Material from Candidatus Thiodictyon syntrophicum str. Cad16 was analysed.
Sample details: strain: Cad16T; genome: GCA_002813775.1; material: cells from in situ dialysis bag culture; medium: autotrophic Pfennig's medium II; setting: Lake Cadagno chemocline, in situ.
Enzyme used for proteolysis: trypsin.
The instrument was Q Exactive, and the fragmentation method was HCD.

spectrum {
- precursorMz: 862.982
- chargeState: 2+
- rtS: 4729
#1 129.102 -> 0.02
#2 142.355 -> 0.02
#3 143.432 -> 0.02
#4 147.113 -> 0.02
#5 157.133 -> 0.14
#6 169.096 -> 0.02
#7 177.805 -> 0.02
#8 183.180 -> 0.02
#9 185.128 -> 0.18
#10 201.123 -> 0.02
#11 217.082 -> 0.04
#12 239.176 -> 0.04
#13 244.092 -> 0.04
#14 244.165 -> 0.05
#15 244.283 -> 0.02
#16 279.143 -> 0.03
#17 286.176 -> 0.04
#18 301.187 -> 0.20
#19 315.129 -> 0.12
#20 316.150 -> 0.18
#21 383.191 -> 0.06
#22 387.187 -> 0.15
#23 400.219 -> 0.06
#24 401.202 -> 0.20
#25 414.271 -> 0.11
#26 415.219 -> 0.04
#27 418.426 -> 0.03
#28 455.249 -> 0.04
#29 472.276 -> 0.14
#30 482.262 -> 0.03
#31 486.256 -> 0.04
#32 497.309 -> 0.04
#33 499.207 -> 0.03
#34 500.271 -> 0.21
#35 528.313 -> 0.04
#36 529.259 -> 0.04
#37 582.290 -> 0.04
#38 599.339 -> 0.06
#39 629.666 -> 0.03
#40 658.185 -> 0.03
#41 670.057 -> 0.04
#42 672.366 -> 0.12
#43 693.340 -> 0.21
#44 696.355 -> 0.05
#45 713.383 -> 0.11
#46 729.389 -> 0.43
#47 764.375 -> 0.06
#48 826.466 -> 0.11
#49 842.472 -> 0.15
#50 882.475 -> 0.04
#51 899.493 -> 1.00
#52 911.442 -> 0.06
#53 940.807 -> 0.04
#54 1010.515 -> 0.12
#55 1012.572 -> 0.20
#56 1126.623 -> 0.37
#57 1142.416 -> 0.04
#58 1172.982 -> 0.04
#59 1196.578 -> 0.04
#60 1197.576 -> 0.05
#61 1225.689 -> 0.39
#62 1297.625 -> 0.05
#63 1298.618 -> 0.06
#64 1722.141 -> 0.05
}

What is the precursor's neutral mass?
1723.949 Da, which is the difference m/z − 1.00728 multiplied by 2.

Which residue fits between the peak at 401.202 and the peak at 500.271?
It works out to 99.069, which fits valine (V) (residue mass 99.068).

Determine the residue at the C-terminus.
Lysine, K.

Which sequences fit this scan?
AITDVVNIGIGGSNLGPK [99%]

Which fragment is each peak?
129.102 = y1-H2O | 147.113 = y1 | 157.133 = a2 | 185.128 = b2 | 217.082 = internal-TD | 244.165 = y2 | 286.176 = b3 | 301.187 = y3 | 316.150 = internal-TDV | 383.191 = b4-H2O | 401.202 = b4 | 414.271 = y4 | 415.219 = internal-TDVV | 472.276 = a5 | 482.262 = b5-H2O | 500.271 = b5 | 528.313 = y5 | 599.339 = b6 | 672.366 = y7 | 696.355 = b7-NH3 | 713.383 = b7 | 729.389 = y8 | 826.466 = b8 | 842.472 = y9 | 882.475 = y10-NH3 | 899.493 = y10 | 1012.572 = y11 | 1126.623 = y12 | 1225.689 = y13
Likely co-fragmented peptide: AGADITGEVFAPNGFMK/2 at m/z 862.92, with 315.129 = b4 | 529.259 = b6 | 693.340 = y6 | 764.375 = y7 | 911.442 = y8 | 1010.515 = y9 | 1196.578 = y11 | 1297.625 = y12